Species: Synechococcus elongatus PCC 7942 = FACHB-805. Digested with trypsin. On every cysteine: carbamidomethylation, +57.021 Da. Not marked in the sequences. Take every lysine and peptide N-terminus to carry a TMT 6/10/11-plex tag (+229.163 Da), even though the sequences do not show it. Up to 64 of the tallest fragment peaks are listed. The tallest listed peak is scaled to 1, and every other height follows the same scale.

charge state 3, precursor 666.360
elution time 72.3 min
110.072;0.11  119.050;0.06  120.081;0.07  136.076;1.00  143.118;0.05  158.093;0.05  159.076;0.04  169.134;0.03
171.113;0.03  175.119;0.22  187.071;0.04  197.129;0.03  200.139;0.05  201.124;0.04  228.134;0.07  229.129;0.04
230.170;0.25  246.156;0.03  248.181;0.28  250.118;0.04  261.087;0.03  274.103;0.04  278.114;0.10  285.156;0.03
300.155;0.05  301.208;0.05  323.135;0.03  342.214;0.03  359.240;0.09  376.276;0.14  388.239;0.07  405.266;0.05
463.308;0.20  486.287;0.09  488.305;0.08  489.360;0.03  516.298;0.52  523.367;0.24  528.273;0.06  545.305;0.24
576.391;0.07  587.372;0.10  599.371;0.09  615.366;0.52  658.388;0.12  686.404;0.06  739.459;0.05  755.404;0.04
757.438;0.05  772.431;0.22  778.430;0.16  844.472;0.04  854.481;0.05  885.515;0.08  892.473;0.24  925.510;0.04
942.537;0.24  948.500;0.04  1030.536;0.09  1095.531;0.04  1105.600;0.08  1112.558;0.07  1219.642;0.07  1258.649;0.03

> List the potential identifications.
ASQVYNYGLNLGELAR
Conf.: 0.99

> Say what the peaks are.
ion	m/z
y1	175.119
y2	246.156
y3	359.240
y5	545.305
y6	658.388
y7	772.431
y8	885.515
y9	942.537
y10	1105.600
y11	1219.642
b1	301.208
b2	388.239
b3	516.298
b4	615.366
b5	778.430
b6	892.473
b8	1112.558
y1-NH3	158.093
y2-NH3	229.129
y3-NH3	342.214
y5-NH3	528.273
y7-NH3	755.404
y9-NH3	925.510
b8-NH3	1095.531
a3	488.305
a4	587.372
int GL-CO	143.118
int GE-CO	159.076
int GL	171.113
int GE	187.071
int QV-CO	200.139
int QV	228.134
int YN-CO	250.118
int YN	278.114
int GLN	285.156
int LGE	300.155
imm(Y)	136.076
tag ion	230.170

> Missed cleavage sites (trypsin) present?
No missed sites.

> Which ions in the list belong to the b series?
b1, b2, b3, b4, b5, b6 and b8.

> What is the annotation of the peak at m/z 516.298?
m/z 516.298 corresponds to b3, i.e. the first 3 residues (ASQ), charge 1+.